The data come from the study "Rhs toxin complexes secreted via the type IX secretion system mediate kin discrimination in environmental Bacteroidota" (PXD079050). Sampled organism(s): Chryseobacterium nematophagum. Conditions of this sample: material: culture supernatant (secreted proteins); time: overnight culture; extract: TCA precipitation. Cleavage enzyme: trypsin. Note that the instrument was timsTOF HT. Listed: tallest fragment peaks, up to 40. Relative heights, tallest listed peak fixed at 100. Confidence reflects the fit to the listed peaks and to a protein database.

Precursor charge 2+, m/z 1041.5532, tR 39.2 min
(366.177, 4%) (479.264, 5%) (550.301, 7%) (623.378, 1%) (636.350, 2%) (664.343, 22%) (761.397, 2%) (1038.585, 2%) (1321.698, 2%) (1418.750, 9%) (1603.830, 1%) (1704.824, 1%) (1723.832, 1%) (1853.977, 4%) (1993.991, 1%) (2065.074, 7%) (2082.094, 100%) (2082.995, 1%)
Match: VQ(+0.98)HIANPPADGSSIAYTLVK 85%
Chemical formula: C93H148N24O30
Calculated mass: 2081.0793 Da
Precursor error: +6.0 ppm
Matched intensity: 94%
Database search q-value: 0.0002
Precursor neutral mass: 2081.092 Da
Residues the ladder does not order: V1-Q2, P8-D10, G11-A15, Y16-T17, L18-K20
Ions assigned: 366.177: b3 | 479.264: b4 | 550.301: b5 | 623.378: y5 | 636.350: a6 | 664.343: b6 | 761.397: b7 | 1038.585: y10 | 1321.698: y13 | 1418.750: y14 | 1603.830: y16 | 1723.832: b17 | 1853.977: y18 | 2082.094: precursor